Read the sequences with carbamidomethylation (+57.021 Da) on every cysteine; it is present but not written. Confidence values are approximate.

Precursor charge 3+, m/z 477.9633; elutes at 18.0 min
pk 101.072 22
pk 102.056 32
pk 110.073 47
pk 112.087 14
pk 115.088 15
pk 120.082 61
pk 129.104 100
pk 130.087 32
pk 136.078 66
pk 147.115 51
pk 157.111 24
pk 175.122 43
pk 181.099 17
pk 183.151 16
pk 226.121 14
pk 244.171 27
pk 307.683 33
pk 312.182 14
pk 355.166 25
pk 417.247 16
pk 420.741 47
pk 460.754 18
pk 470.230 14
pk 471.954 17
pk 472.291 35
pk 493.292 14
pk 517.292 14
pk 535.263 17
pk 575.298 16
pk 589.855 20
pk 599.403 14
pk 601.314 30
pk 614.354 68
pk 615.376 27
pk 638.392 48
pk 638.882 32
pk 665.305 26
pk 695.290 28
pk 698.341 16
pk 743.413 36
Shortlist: {"RPPAAPSRPTIIR": "90%"}
Modified residues: none | Calculated mass: 1430.8470 Da | Intensity explained: 20% | Protein: Dynamin-2 (DNM2, P50570) | Residues: 850-862 | Species: Homo sapiens | Order taken from the database: P3-A5, P6-R8, P9-I12
Ion assignments: 638.392 (y12 2+), 175.122 (y1), 472.291 (parent-NH3 3+), 157.111 (y1-H2O), 589.855 (y11 2+), 471.954 (parent-H2O 3+), 417.247 (b8 2+), 599.403 (y5), 493.292 (b5), 112.087 (imm R-NH3)

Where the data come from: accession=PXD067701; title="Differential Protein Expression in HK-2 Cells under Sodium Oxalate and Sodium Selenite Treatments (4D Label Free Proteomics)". Sample species: Homo sapiens. Sample conditions: strain: HK-2; material: cells; treatment: sodium oxalate. The protease here was trypsin. The mass spectrometer used was Q Exactive, with HCD as the fragmentation method.